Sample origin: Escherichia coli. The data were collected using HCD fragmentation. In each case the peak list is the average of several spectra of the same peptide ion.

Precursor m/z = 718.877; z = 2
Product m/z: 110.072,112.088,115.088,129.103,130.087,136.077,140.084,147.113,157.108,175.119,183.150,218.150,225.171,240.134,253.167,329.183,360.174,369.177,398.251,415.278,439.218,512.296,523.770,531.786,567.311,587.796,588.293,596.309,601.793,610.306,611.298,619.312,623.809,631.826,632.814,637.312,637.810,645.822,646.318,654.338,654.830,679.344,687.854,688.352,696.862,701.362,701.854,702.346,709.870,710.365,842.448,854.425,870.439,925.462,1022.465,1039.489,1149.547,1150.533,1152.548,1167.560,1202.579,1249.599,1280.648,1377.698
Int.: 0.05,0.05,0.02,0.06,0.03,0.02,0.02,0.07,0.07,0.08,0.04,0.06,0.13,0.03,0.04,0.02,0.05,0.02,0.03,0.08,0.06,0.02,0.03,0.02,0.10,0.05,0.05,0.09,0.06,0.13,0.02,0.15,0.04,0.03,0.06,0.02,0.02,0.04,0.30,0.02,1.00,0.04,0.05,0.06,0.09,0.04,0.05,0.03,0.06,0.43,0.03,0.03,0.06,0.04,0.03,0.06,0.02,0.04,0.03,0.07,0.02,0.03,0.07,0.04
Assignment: RIQNAGTEVVEAK with a sodium ion in place of a proton (+21.982 Da) (unlocalised), very strong
Taxon: Escherichia coli
Explained peaks:
R-NH3 immonium	112.088
y1-H2O	129.103
y1-NH3	130.087
y1	147.113
y2	218.150
b2-NH3	253.167
y3	369.177
b3	398.251
b4	512.296
y5	567.311
b11-NH3^2	601.793
b11^2	610.306
y12-H2O^2	631.826
b12-NH3^2	637.312
b12-NH3^2 M+1	637.810
b12^2	645.822
prec-H2O^2	709.870
prec-NH3^2	710.365
a8	842.448
y8	854.425
b8	870.439
y9	925.462
y11-H2O	1149.547
y11-NH3	1150.533
y11	1167.560
b11-NH3	1202.579
y12	1280.648